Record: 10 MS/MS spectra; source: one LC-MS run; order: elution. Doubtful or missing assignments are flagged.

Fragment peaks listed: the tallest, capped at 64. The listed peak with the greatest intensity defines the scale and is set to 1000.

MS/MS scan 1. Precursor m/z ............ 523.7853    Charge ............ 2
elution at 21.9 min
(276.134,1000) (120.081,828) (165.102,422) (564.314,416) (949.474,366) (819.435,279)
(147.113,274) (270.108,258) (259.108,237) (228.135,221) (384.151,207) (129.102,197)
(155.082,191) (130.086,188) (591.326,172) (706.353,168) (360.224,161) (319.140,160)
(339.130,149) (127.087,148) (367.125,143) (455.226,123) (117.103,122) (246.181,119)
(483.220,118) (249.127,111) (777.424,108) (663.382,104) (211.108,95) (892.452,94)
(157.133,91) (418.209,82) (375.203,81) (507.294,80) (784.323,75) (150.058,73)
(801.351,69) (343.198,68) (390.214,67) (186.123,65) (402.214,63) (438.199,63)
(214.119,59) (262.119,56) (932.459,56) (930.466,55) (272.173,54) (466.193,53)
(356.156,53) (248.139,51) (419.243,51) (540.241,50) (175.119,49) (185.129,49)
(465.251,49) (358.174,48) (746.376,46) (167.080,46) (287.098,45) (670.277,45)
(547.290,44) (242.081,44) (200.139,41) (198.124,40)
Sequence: VQIDATPFR [confident, 99%]
Ion assignments: 120.081 -> imm F | 175.119 -> y1 | 200.139 -> a2 | 211.108 -> b2-NH3 | 228.135 -> b2 | 402.214 -> y3-NH3 | 419.243 -> y3 | 591.326 -> y5 | 706.353 -> y6 | 819.435 -> y7 | 930.466 -> y8-NH3

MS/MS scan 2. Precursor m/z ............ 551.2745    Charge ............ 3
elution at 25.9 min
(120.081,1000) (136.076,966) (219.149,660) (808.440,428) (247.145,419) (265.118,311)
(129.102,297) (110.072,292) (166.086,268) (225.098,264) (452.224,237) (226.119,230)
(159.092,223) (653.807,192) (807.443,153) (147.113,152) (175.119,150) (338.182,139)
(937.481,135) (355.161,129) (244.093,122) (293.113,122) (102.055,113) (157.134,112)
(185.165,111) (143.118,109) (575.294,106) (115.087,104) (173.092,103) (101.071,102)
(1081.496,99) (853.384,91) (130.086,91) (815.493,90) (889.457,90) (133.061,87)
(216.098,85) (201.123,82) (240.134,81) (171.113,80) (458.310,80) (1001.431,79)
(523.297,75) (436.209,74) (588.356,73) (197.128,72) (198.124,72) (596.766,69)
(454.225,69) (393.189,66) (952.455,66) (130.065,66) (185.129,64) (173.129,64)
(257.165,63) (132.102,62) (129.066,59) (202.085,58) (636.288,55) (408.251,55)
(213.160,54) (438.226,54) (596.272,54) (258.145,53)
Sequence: FVVPQEVYDHYQK [confident, 99%]
Ion assignments: 101.071 -> imm Q | 102.055 -> imm E | 110.072 -> imm H | 120.081 -> imm F | 129.102 -> y1-H2O | 130.086 -> y1-NH3 | 136.076 -> imm Y | 147.113 -> y1 | 197.128 -> int(VP) | 198.124 -> int(PQ-CO) | 219.149 -> a2 | 226.119 -> int(PQ) | 247.145 -> b2 | 258.145 -> y2-NH3 | 355.161 -> int(PQE) | 436.209 -> y10^3+ | 575.294 -> y4 | 596.272 -> y9-H2O^2+ | 596.766 -> y9-NH3^2+ | 653.807 -> y10^2+ | 853.384 -> y6 | 952.455 -> y7 | 1081.496 -> y8

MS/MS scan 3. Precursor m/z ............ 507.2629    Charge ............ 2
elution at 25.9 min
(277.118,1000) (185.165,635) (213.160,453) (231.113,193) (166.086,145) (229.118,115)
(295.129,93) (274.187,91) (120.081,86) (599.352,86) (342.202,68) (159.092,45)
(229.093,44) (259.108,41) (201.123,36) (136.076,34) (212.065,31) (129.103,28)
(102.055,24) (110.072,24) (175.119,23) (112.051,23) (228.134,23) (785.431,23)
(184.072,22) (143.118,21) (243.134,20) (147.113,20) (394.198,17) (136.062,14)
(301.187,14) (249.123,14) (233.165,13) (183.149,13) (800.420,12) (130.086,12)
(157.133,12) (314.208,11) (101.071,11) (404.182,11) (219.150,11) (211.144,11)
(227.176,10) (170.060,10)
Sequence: NNWPLDVR [tentative, 55%]
Ion assignments: 159.092 -> imm W | 175.119 -> y1 | 212.065 -> b2-NH3 | 229.093 -> b2 | 274.187 -> y2 | 599.352 -> y5 | 785.431 -> y6

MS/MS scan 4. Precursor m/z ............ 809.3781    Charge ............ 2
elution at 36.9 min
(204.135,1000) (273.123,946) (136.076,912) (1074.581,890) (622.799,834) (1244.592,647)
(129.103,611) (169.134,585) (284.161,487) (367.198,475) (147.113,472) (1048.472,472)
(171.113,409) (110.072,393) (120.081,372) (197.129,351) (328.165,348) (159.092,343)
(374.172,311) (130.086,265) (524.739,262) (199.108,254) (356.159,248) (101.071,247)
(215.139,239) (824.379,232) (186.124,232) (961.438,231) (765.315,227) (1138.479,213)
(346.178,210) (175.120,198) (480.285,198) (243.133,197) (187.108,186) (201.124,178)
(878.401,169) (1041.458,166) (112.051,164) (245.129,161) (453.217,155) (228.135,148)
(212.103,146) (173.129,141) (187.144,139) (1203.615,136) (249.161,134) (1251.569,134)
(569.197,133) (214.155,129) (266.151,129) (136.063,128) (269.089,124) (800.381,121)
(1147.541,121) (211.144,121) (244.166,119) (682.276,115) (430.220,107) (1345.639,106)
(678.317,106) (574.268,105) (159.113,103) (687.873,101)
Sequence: (+27.99)-FPTPVSHNDDLYGK [leaning, 70%] / FPT(+27.99)PVSHNDDLYGK [doubtful, 10%]
The peaks do not settle the modification site.
Ion assignments under the best match: 110.072 -> imm H | 120.081 -> imm F | 129.103 -> y1-H2O | 130.086 -> y1-NH3 | 136.076 -> imm Y | 147.113 -> y1 | 169.134 -> int(PV-CO) | 171.113 -> int(PT-CO) | 186.124 -> y2-H2O | 187.108 -> y2-NH3 | 197.129 -> int(PV) | 199.108 -> int(PT) | 204.135 -> y2 | 245.129 -> a2 | 266.151 -> int(PVS-H2O) | 273.123 -> b2 | 284.161 -> int(PVS) | 346.178 -> a3 | 356.159 -> b3-H2O | 367.198 -> y3 | 374.172 -> b3 | 453.217 -> b4-H2O | 480.285 -> y4 | 524.739 -> y9^2+ | 574.268 -> y10^2+ | 622.799 -> y11^2+ | 800.381 -> p-H2O^2+ | 824.379 -> y7 | 961.438 -> y8 | 1048.472 -> y9 | 1138.479 -> b10 | 1147.541 -> y10 | 1244.592 -> y11 | 1251.569 -> b11 | 1345.639 -> y12

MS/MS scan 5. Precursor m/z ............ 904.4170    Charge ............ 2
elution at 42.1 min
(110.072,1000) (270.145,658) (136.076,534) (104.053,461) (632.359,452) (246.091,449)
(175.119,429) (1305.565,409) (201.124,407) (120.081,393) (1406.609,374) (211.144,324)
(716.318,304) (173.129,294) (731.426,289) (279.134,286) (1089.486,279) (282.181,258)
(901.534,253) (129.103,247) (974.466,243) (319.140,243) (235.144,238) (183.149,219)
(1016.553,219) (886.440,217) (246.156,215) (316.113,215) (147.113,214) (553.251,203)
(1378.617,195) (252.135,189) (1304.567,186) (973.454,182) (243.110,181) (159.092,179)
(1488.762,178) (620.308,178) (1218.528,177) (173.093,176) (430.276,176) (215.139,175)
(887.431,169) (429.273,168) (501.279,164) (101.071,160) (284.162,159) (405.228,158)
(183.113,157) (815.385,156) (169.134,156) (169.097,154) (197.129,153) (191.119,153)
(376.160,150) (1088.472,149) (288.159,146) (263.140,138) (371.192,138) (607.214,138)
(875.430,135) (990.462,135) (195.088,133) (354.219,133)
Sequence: GGMLAGTTESPGEYFYK [tentative, 50%]
Ion assignments: 104.053 -> imm M | 120.081 -> imm F | 129.103 -> y1-H2O | 136.076 -> imm Y | 147.113 -> y1 | 246.091 -> b3 | 620.308 -> y4 | 716.318 -> y13-H2O^2+ | 990.462 -> y8 | 1304.567 -> y11-NH3 | 1378.617 -> y12

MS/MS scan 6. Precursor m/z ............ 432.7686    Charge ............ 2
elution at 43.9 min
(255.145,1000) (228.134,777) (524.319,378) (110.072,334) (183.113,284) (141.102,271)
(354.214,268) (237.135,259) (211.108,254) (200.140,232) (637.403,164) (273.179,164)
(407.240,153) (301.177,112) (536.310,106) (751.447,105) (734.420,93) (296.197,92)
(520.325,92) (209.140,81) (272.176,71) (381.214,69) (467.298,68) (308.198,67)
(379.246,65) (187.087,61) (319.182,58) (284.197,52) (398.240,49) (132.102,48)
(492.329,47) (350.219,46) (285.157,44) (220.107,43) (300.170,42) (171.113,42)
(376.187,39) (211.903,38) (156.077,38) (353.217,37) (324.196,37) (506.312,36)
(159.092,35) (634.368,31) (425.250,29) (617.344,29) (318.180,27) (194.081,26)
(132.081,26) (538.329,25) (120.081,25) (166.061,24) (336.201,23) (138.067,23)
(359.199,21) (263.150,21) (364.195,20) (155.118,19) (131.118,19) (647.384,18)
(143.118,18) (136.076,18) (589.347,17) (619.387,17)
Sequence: LNIGIVHV [confident, 99%]
Ion assignments: 110.072 -> imm H | 143.118 -> int(IG-CO) | 171.113 -> int(IG) | 200.140 -> a2 | 211.108 -> b2-NH3 | 228.134 -> b2 | 237.135 -> y2-H2O | 255.145 -> y2 | 284.197 -> int(IGI) | 285.157 -> int(NIG) | 324.196 -> b3-NH3 | 336.201 -> y3-H2O | 350.219 -> int(IVH) | 354.214 -> y3 | 381.214 -> b4-NH3 | 398.240 -> b4 | 407.240 -> int(GIVH) | 467.298 -> y4 | 524.319 -> y5 | 637.403 -> y6 | 734.420 -> y7-NH3 | 751.447 -> y7

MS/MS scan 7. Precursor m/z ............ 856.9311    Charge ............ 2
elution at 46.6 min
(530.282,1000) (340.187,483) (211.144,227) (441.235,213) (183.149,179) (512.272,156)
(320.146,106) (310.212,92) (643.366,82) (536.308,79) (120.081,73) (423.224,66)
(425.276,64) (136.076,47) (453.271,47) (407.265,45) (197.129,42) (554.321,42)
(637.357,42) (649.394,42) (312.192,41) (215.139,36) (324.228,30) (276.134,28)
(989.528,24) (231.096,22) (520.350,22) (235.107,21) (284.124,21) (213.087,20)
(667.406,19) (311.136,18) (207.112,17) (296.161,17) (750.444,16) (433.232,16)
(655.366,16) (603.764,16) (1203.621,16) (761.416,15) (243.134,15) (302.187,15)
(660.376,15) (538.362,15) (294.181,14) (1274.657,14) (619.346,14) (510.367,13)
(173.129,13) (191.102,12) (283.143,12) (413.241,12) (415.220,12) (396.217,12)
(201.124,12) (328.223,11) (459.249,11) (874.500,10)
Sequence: AGFYADVDLTGNTLQK [fairly confident, 90%]
Ion assignments: 120.081 -> imm F | 136.076 -> imm Y | 276.134 -> b3 | 761.416 -> y7 | 874.500 -> y8 | 989.528 -> y9 | 1203.621 -> y11 | 1274.657 -> y12

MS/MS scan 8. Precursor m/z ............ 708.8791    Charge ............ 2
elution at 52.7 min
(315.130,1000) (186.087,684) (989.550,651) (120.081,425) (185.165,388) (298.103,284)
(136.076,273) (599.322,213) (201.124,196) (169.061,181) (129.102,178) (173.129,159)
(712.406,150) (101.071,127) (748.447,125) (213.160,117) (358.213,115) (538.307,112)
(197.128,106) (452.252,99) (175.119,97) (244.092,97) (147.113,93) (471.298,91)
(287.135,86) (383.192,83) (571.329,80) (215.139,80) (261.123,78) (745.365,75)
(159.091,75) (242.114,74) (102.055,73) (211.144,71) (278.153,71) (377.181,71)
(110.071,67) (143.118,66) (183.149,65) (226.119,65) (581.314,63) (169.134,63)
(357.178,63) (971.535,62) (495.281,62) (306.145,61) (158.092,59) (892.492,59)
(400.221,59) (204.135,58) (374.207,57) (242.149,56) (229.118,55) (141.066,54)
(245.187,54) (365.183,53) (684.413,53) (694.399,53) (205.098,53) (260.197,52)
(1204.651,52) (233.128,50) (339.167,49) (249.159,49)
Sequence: ANEIPGSPIFIMK [confident, 99%]
Ion assignments: 102.055 -> imm E | 120.081 -> imm F | 129.102 -> y1-H2O | 147.113 -> y1 | 158.092 -> a2 | 169.061 -> b2-NH3 | 183.149 -> int(IP-CO) | 186.087 -> b2 | 211.144 -> int(IP) | 242.114 -> int(PGS) | 244.092 -> int(NE) | 278.153 -> y2 | 287.135 -> a3 | 298.103 -> b3-NH3 | 315.130 -> b3 | 339.167 -> int(PGSP) | 357.178 -> int(NEI) | 358.213 -> int(PIF) | 374.207 -> y3-NH3 | 452.252 -> int(PGSPI) | 471.298 -> int(PIFI) | 495.281 -> y9^2+ | 538.307 -> y4 | 599.322 -> int(PGSPIF) | 748.447 -> y6 | 892.492 -> y8 | 971.535 -> y9-H2O | 989.550 -> y9

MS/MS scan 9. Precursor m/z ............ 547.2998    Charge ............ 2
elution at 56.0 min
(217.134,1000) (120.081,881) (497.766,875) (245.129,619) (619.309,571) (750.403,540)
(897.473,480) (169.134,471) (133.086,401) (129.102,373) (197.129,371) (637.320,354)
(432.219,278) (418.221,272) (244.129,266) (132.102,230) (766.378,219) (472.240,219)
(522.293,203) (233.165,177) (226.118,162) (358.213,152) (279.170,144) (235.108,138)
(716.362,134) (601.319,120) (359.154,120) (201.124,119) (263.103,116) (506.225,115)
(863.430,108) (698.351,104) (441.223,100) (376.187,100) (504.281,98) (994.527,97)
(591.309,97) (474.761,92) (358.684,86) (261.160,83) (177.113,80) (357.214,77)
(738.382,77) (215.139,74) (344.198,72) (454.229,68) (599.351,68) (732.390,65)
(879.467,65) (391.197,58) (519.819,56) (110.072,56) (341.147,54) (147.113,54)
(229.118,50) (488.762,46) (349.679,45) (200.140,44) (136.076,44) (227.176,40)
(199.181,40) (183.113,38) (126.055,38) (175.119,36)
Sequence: VPFLDKDFL [confident, 99%]
Ion assignments: 120.081 -> imm F | 132.102 -> y1 | 169.134 -> a2 | 197.129 -> b2 | 201.124 -> int(LD-CO) | 217.134 -> int(PF-CO) | 229.118 -> int(LD) | 235.108 -> int(DF-CO) | 244.129 -> int(DK) | 245.129 -> int(PF) | 261.160 -> y2-H2O | 263.103 -> int(DF) | 279.170 -> y2 | 344.198 -> b3 | 357.214 -> int(LDK) | 358.213 -> int(PFL) | 359.154 -> int(DKD) | 376.187 -> y3-H2O | 391.197 -> int(KDF) | 472.240 -> int(LDKD) | 488.762 -> y8-H2O^2+ | 497.766 -> y8^2+ | 504.281 -> y4-H2O | 506.225 -> int(DKDF) | 522.293 -> y4 | 619.309 -> y5-H2O | 637.320 -> y5 | 716.362 -> int(PFLDKD) | 732.390 -> y6-H2O | 750.403 -> y6 | 879.467 -> y7-H2O | 897.473 -> y7 | 994.527 -> y8

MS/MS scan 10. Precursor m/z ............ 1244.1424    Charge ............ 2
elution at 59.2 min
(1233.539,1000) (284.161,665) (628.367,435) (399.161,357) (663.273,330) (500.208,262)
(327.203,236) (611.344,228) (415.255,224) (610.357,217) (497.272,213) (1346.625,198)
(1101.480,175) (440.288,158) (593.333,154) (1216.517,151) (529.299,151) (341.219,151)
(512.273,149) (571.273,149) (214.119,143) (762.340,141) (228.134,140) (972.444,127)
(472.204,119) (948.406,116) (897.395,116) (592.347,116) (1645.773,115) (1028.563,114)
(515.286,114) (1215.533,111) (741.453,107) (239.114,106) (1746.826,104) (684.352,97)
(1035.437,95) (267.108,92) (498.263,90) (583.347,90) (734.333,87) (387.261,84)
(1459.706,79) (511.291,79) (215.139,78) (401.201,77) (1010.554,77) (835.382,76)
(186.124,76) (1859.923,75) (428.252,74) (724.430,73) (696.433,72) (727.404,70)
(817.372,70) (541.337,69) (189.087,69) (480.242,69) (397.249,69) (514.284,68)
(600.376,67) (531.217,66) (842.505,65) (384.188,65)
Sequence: STLINVLTGELLPTSGEVYTHEN [fairly confident, 90%]
Ion assignments: 186.124 -> int(NV-CO) | 189.087 -> b2 | 214.119 -> int(NV) | 215.139 -> int(TL) | 228.134 -> int(IN) | 239.114 -> int(TH) | 267.108 -> int(HE) | 284.161 -> b3-H2O | 327.203 -> int(INV) | 341.219 -> int(LIN) | 387.261 -> a4 | 397.249 -> b4-H2O | 399.161 -> y3 | 401.201 -> int(LTGE) | 415.255 -> b4 | 428.252 -> int(NVLT) | 440.288 -> int(LINV) | 472.204 -> int(PTSGE) | 500.208 -> y4 | 511.291 -> b5-H2O | 512.273 -> b5-NH3 | 529.299 -> b5 | 531.217 -> int(YTHE) | 571.273 -> int(PTSGEV) | 600.376 -> a6 | 610.357 -> b6-H2O | 611.344 -> b6-NH3 | 628.367 -> b6 | 663.273 -> y5 | 724.430 -> b7-NH3 | 741.453 -> b7 | 762.340 -> y6 | 842.505 -> b8 | 948.406 -> y8 | 1010.554 -> b10-H2O | 1028.563 -> b10 | 1035.437 -> y9 | 1215.533 -> y11-H2O | 1216.517 -> y11-NH3 | 1233.539 -> y11 | 1346.625 -> y12 | 1459.706 -> y13 | 1645.773 -> y15 | 1746.826 -> y16

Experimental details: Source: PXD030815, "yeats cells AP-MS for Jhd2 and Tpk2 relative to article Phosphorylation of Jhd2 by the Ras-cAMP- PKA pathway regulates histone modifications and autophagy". The specimen is from Saccharomyces cerevisiae. Sample conditions: material: affinity-purified protein complexes from cell lysate; medium: YPD rich medium; time: grown to OD600 1.0; extract: anti-FLAG or IgG bead affinity purification, on-bead trypsin digest. For digestion, trypsin was used. Instrument = Q Exactive HF; fragmentation = HCD.